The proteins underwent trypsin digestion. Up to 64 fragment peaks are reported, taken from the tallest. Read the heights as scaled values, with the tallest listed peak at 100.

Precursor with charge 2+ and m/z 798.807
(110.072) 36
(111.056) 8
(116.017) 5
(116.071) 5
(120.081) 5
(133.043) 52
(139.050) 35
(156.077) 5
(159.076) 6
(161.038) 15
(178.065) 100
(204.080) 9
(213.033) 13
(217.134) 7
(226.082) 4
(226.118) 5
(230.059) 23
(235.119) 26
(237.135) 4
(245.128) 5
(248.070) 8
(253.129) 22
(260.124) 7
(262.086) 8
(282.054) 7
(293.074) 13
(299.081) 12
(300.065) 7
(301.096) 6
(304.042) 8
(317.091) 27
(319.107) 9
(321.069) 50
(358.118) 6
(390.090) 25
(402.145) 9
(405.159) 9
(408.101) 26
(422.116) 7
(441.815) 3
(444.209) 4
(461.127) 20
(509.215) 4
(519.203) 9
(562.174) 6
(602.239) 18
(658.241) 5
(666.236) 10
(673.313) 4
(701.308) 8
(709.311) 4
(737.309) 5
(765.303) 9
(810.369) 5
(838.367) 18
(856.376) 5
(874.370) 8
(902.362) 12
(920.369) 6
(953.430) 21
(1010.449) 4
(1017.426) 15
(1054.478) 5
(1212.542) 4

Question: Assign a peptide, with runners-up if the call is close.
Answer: C(cam)C(cam)SATPFC(cam)NM(ox)VHP, probable, 95%

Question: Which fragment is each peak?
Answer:
116.071	y1
253.129	y2
920.369	y7
1017.426	y8
509.215	y8 2+
321.069	b2
408.101	b3
235.119	y2-H2O
709.311	y6-CH4SO
856.376	y7-CH4SO
953.430	y8-CH4SO
1054.478	y9-CH4SO
1212.542	y11-CH4SO
390.090	b3-H2O
461.127	b4-H2O
562.174	b5-H2O
133.043	a1
293.074	a2
260.124	int SAT
301.096	int C(cam)SA-H2O
319.107	int C(cam)SA
405.159	int PFC(cam)
422.116	int C(cam)NM(ox)
519.203	int PFC(cam)N
666.236	int PFC(cam)NM(ox)
765.303	int PFC(cam)NM(ox)V
110.072	Imm-H
120.081	Imm-F